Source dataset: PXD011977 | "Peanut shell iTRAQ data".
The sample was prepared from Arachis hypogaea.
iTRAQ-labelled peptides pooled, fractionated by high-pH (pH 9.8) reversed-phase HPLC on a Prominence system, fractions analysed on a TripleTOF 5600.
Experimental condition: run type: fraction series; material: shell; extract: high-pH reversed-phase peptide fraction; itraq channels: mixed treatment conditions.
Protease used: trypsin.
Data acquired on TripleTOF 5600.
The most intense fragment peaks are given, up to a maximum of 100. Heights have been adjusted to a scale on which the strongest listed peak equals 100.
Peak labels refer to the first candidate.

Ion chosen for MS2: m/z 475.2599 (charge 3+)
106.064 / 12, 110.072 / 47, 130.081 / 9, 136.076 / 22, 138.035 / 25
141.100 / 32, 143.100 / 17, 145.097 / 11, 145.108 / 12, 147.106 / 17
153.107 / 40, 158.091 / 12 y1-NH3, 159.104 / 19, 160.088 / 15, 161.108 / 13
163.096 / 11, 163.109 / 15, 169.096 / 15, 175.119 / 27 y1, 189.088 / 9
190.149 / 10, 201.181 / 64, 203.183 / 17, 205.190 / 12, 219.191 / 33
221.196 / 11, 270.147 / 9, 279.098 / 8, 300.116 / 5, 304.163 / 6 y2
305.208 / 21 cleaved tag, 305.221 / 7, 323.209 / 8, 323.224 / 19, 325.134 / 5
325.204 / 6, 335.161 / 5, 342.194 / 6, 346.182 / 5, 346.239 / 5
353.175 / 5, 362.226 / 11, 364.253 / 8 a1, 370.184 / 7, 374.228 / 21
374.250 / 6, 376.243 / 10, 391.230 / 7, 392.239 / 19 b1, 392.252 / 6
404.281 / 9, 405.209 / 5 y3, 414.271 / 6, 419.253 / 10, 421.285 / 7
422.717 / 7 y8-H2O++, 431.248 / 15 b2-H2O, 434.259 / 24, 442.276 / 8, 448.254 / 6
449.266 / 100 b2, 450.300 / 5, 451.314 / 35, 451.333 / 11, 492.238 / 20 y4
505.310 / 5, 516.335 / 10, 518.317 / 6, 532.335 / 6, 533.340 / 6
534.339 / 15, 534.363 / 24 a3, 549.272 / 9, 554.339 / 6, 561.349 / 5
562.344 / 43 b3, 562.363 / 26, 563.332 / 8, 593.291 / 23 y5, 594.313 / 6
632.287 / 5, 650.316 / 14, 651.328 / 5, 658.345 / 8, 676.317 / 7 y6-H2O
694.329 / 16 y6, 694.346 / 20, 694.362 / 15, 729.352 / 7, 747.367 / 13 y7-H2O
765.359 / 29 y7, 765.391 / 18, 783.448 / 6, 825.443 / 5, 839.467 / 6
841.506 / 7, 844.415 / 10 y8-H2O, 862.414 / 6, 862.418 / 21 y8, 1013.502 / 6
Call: [iTRAQ8plex]-SGLPATTSTER [99%]
Formula: C52[13C]7H102N17[15N]O22
Mass error: -3.0 ppm
Bonds covered: 10 of 10
Precursor neutral mass: 1422.758 Da
Residues whose order the peaks leave open: none